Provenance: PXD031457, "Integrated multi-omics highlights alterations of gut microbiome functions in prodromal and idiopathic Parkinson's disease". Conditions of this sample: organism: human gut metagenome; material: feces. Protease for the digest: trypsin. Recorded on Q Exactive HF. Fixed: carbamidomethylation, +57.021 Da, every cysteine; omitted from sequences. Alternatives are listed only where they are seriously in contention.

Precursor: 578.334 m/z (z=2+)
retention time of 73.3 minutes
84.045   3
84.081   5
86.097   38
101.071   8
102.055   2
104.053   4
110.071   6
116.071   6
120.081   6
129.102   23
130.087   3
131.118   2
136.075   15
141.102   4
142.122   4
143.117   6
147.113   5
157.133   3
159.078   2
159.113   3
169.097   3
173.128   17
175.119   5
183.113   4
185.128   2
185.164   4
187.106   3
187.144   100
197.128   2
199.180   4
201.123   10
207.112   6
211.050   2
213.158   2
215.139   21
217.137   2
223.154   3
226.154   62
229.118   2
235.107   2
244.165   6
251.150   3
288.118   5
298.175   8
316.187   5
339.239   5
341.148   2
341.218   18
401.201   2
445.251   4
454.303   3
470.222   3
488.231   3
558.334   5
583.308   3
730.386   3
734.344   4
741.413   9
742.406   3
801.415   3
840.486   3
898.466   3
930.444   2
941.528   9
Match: TITVSAELPKP - 99%
Modified residues: none | Matched intensity: 68% | Bonds covered: 7 of 10 | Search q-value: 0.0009 | Measured neutral mass: 1154.653 Da | Specificity: one end was not made by the enzyme
Peak annotations: 84.045 imm(E-H2O) | 84.081 imm(K-NH3) | 86.097 imm(L/I) | 102.055 imm(E) | 116.071 y1 | 159.078 internal SA | 159.113 internal VS-CO | 169.097 internal VS-H2O | 173.128 internal TV-CO | 183.113 internal TV-H2O | 187.106 internal VS | 187.144 a2 | 197.128 b2-H2O | 201.123 internal TV | 215.139 b2 | 226.154 y2-H2O | 244.165 y2 | 288.118 internal SAE | 298.175 b3-H2O | 316.187 b3 | 339.239 internal LPK | 341.218 y3 | 401.201 internal SAEL | 454.303 y4 | 741.413 y7 | 840.486 y8 | 941.528 y9